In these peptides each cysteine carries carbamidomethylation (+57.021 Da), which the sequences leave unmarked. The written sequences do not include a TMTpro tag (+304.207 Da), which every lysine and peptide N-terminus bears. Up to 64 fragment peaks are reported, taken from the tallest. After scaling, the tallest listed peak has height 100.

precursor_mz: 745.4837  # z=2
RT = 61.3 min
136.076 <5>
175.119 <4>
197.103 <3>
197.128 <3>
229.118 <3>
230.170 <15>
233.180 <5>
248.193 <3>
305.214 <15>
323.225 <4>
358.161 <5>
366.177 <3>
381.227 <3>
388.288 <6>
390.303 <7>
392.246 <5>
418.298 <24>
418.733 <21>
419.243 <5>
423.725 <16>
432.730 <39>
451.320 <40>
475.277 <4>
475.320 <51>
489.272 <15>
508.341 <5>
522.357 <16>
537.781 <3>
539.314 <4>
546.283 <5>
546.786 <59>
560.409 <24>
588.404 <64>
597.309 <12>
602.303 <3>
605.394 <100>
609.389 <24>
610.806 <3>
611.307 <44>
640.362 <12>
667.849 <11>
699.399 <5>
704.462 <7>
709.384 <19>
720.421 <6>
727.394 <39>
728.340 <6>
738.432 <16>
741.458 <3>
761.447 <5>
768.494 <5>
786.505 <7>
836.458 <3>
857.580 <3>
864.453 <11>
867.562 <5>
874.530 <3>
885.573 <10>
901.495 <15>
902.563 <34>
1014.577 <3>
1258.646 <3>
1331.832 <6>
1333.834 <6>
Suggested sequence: LGIPTVPGK, near certain, 99%
Modifications: only the fixed ones
Calculated mass: 1488.9525 Da
Error: +0.2 ppm
Bonds covered: 7 of 8
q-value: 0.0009
From protein: PRKCA-binding protein (Pick1, Q9EP80)
Taxon: Rattus norvegicus
Peak annotations: 605.394 [y3] | 588.404 [b3] | 475.320 [b2] | 451.320 [y1] | 902.563 [y6] | 560.409 [a3] | 418.298 [b1] | 305.214 [whole tag] | 885.573 [b6] | 390.303 [a1] | 786.505 [b5] | 704.462 [y4] | 867.562 [b6-H2O] | 768.494 [b5-H2O] | 508.341 [y2] | 857.580 [a6] | 197.128 [internal VP]

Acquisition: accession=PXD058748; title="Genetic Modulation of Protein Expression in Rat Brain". Sample species: Rattus norvegicus. Experimental condition: material: whole brain. The protease used was trypsin. Instrument and fragmentation method: Orbitrap Fusion, HCD.